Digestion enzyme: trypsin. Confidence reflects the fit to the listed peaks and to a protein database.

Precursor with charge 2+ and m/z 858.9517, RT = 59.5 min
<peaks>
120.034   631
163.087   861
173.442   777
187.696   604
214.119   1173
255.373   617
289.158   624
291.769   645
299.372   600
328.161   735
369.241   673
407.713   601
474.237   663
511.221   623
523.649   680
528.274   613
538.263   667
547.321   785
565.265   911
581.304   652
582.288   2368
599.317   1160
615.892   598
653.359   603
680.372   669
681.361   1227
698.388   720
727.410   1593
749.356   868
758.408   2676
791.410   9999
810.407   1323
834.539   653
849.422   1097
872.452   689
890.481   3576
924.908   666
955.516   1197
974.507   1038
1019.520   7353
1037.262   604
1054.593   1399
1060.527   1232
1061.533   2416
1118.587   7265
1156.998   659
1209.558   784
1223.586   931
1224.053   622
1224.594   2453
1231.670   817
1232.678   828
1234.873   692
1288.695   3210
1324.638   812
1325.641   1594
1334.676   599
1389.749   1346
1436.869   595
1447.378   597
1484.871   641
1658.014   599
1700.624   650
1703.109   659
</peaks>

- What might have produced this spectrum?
  VNNTGLVEVPM[Oxidation]GTTLR
Probability: 99%

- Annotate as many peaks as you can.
  - 214.119: b2
- 328.161: b3
- 547.321: y5
- 581.304: b6-H2O
- 582.288: b6-NH3
- 599.317: b6
- 680.372: b7-H2O
- 681.361: b7-NH3
- 698.388: b7
- 727.410: y7-CH4SO
- 791.410: y7
- 810.407: b8-NH3
- 890.481: y8
- 955.516: y9-CH4SO
- 1019.520: y9
- 1054.593: y10-CH4SO
- 1118.587: y10
- 1231.670: y11
- 1232.678: y11 isotope
- 1288.695: y12
- 1389.749: y13

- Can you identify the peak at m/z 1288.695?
  m/z 1288.695 is identified as y12, representing the last 12 residues (GLVEVPMGTTLR), charge 1+.